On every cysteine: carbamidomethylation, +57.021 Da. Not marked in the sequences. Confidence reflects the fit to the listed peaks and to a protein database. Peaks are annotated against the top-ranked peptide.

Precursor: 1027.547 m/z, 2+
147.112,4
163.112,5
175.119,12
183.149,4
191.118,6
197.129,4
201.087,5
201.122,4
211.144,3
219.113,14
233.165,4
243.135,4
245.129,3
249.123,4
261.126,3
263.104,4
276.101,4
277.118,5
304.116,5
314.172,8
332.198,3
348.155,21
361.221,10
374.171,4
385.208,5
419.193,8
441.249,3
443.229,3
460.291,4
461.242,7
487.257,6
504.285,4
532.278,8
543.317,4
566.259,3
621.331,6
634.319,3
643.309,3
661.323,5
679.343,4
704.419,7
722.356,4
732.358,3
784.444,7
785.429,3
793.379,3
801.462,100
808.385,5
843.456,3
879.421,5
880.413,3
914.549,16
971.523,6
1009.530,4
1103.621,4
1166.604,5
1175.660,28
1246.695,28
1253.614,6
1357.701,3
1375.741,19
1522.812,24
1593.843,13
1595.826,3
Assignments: y1 (175.119); int LP-CO (183.149); a2 (191.118); int AE (201.087); int LP (211.144); b2 (219.113); int EL (243.135); int PF (245.129); int FE-CO (249.123); int FE (277.118); int AEL (314.172); int LAF (332.198); b3 (348.155); y3 (361.221); int AELA (385.208); int AFEA (419.193); int PPFV (441.249); b4-H2O (443.229); y4 (460.291); b4 (461.242); a5 (504.285); b5 (532.278); b6 (679.343); y6 (704.419); y7-NH3 (784.444); y7 (801.462); b7 (808.385); b8 (879.421); y8 (914.549); y10 (1175.660); y11 (1246.695); b11 (1253.614); y12 (1375.741); y13 (1522.812); y14 (1593.843)
Best hit: FAELAFEAFNLPPFVSVR - very likely, 90%
Mods: none; Formula: C100H144N22O25; Bond coverage: 13 of 17

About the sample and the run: Derived from Pocillopora acuta. The sample: material: whole larvae (pool of 10); time: stage 4 settler. The proteins had been digested by trypsin. Fragmentation was carried out by HCD, with Q Exactive HF as the instrument.